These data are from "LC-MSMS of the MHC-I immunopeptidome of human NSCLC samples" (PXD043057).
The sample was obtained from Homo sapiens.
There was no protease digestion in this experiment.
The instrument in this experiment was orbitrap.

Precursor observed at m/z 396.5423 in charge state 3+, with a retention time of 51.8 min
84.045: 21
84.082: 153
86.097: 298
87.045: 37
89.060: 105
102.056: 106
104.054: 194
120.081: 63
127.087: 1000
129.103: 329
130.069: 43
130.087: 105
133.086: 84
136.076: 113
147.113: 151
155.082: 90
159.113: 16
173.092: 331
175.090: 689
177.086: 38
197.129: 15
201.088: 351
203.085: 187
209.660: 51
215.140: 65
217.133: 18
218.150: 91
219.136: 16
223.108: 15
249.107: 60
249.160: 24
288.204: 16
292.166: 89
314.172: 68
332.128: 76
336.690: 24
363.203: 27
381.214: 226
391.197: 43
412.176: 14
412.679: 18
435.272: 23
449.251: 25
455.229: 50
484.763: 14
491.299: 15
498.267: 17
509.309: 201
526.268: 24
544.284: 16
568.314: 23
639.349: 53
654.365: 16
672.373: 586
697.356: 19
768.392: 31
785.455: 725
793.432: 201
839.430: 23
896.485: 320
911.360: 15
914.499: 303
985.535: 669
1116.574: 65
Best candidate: AMAEIYKYAK
Probability correct: 0.99
Competing matches: none in contention
Formula: C55H86N12O15S; Theoretical neutral mass: 1186.6056 Da; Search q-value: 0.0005; Protein match: Plexin-D1 (PLXND1, Q9Y4D7); Taxon: Homo sapiens; Precursor neutral mass: 1186.605 Da; Residues whose order the peaks leave open: none
Labelled peaks: Imm-E-H2O (84.045); Imm-K-NH3 (84.082); Imm-L/I (86.097); Imm-E (102.056); Imm-M (104.054); y1-H2O (129.103); y1-NH3 (130.087); Imm-Y (136.076); y1 (147.113); internal AE-CO (173.092); a2 (175.090); internal AE (201.088); b2 (203.085); y2 (218.150); internal YK (292.166); internal AEI (314.172); internal MAE (332.128); y5++ (336.690); y3-H2O (363.203); y3 (381.214); internal YKY (455.229); y8-NH3++ (484.763); y4-H2O (491.299); y4 (509.309); internal YKYA (526.268); internal IYKY (568.314); y5 (672.373); y6 (785.455); y7-H2O (896.485); y7 (914.499); y8 (985.535); y9 (1116.574)